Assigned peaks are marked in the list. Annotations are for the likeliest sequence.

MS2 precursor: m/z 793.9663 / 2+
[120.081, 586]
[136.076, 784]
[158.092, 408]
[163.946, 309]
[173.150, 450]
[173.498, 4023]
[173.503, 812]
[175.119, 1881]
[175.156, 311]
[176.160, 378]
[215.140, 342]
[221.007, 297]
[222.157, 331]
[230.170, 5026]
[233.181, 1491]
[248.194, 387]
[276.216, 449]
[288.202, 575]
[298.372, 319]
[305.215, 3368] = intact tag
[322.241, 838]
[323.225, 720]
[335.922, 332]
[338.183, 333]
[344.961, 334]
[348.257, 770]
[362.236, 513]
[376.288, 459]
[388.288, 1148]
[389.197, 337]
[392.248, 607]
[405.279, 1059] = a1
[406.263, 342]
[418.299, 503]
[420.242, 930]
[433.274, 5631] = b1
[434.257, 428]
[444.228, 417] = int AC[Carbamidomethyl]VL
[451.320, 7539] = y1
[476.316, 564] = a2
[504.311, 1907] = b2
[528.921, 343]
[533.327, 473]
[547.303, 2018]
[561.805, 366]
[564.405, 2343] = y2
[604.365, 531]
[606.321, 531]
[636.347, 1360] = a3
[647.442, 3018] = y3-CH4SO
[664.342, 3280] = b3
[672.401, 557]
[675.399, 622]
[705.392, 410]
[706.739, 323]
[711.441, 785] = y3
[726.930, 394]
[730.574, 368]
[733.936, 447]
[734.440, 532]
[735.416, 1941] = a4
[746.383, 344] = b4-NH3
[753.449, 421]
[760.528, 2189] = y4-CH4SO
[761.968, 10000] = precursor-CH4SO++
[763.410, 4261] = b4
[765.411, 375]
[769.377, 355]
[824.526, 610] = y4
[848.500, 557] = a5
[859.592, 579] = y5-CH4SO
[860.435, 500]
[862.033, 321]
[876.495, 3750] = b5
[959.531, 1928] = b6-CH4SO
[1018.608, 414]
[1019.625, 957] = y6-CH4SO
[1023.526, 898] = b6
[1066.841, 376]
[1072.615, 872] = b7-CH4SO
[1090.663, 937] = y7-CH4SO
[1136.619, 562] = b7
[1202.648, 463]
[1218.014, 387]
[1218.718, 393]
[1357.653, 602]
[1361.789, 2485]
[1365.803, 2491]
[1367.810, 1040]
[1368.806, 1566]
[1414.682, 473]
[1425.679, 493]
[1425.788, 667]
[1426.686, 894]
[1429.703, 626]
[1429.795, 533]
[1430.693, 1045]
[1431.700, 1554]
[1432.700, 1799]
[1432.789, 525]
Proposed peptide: [TMTpro]-QAC[Carbamidomethyl]VLM[Oxidation]IK[TMTpro] (near certain)
Modifications: a TMTpro tag on the N-terminus, carbamidomethylation on C3, oxidation on M6 and a TMTpro tag on K8; Formula: C57[13C]14H125N13[15N]4O18S2; Mass error: -0.0 ppm; Backbone bonds with an ion: 7 of 7; Organism: Rattus norvegicus; Precursor neutral mass: 1585.918 Da

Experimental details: In terms of species, the sample is from Rattus norvegicus. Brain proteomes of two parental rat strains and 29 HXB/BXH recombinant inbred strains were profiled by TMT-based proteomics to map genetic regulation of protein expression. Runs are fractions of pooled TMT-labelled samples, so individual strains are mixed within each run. Conditions of this sample: material: whole brain. Proteolysis was carried out with trypsin. Spectra from Orbitrap Fusion, fragmentation method HCD.